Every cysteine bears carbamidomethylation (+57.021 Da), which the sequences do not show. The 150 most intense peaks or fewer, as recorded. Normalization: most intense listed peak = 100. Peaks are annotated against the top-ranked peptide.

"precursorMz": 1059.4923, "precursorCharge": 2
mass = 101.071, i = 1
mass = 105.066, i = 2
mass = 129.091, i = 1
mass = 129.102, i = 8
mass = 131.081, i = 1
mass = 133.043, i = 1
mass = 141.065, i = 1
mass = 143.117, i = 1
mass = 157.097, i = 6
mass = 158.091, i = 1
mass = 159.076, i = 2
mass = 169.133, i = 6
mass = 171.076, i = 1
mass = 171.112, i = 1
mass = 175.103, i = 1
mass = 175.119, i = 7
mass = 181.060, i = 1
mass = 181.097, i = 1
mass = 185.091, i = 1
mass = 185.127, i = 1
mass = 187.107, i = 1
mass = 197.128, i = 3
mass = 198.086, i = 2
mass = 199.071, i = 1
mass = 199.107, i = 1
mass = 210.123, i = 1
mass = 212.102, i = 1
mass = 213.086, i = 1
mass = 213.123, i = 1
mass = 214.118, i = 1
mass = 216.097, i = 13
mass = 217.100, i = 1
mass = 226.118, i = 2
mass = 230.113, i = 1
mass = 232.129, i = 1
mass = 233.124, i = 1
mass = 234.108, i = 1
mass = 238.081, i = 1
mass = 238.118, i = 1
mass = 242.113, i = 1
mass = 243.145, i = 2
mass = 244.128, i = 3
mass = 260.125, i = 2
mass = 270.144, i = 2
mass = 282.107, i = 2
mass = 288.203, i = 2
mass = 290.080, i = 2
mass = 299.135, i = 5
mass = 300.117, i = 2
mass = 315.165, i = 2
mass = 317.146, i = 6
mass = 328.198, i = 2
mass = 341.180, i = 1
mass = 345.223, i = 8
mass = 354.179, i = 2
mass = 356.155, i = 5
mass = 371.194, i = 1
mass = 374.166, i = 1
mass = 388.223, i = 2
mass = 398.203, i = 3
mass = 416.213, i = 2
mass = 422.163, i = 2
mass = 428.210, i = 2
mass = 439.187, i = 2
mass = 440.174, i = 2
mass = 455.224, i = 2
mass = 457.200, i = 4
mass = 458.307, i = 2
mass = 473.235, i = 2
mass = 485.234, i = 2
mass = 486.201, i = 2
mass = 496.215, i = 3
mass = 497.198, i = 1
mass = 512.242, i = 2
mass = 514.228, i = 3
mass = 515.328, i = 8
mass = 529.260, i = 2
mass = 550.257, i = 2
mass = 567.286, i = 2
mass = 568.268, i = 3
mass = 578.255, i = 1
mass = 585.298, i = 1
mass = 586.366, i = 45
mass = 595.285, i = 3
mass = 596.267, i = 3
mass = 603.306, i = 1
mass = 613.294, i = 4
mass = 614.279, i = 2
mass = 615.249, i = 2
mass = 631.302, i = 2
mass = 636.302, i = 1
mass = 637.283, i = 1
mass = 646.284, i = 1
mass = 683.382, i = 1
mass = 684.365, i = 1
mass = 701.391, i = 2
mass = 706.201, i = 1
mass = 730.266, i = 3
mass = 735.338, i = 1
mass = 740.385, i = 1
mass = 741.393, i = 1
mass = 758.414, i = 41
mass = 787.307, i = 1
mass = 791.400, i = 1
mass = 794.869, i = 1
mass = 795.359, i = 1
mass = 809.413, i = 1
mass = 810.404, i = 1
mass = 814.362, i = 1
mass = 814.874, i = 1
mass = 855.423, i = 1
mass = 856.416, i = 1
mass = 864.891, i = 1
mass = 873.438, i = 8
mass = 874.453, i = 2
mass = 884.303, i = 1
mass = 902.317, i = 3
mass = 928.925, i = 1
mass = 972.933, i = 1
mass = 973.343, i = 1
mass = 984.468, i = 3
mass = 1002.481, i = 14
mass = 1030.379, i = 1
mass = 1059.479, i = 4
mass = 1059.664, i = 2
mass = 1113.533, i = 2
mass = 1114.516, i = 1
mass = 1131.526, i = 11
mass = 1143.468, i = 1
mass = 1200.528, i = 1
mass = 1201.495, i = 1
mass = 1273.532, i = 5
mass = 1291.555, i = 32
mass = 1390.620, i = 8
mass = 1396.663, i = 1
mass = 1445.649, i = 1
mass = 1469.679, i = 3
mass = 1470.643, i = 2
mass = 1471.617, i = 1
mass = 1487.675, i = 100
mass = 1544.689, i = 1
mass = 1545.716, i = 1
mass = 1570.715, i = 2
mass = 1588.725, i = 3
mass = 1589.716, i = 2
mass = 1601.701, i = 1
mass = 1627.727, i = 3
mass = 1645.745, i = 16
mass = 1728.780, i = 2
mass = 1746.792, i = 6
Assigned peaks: 101.07 is immonium Q, 129.10 is a2+, 131.08 is internal-TG-CO, 133.04 is immonium C(cam), 141.07 is internal-TG-H2O, 143.12 is internal-GL-CO, 157.10 is b2+, 158.09 is y1-NH3+, 159.08 is internal-TG, 169.13 is internal-PV-CO, 171.11 is internal-GL, 175.12 is y1+, 181.10 is internal-TP-H2O, 187.11 is internal-VS, 197.13 is internal-PV, 198.09 is internal-SQ-H2O, 199.11 is internal-TP, 212.10 is internal-QT-H2O, 216.10 is internal-SQ, 217.10 is internal-SQ isotope, 226.12 is b3-H2O+, 230.11 is internal-QT, 242.11 is internal-TGT-H2O, 244.13 is b3+, 260.13 is internal-TGT, 288.20 is y2+, 290.08 is internal-CE, 299.14 is internal-SQT-H2O, 315.17 is internal-VSQ, 317.15 is internal-SQT, 328.20 is y3-NH3+, 345.22 is y3+, 354.18 is b4-H2O+, 374.17 is internal-SQTG, 416.21 is internal-VSQT, 455.22 is b5-H2O+, 458.31 is y4+, 473.24 is b5+, 486.20 is internal-PVCE, 512.24 is b6-H2O+, 515.33 is y5+, 586.37 is y6+, 603.31 is a7+, 613.29 is b7-H2O+, 614.28 is b7-NH3+, 631.30 is b7+, 646.28 is y12++, 683.38 is y7-H2O+, 684.37 is y7-NH3+, 701.39 is y7+, 730.27 is internal-PVCEED, 735.34 is y14-H2O++, 741.39 is y8-NH3+, 758.41 is y8+, 794.87 is y15++, 809.41 is b9-H2O+, 810.40 is b9-NH3+, 855.42 is y9-H2O+, 856.42 is y9-NH3+, 864.89 is y17-H2O++, 873.44 is y9+, 928.93 is y18-H2O++, 972.93 is y19-NH3++, 984.47 is y10-H2O+, 1002.48 is y10+, 1131.53 is y11+, 1291.56 is y12+, 1390.62 is y13+, 1470.64 is y14-NH3+, 1487.68 is y14+, 1570.72 is y15-H2O+, 1588.73 is y15+, 1589.72 is y15+ isotope, 1627.73 is y16-H2O+, 1645.75 is y16+, 1728.78 is y17-H2O+, 1746.79 is y17+
Interpretation: GVSQTGTPVCEEDGDAGLGIR
P(correct): 99%
Alternative assignments: none close
Formula: C85H140N26O35S | Precursor mass error: +0.3 ppm | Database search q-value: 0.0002 | Precursor neutral mass: 2116.970 Da | Order taken from the database: G1-V2

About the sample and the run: Protease: trypsin. Mass spectrometer used: Orbitrap Fusion Lumos.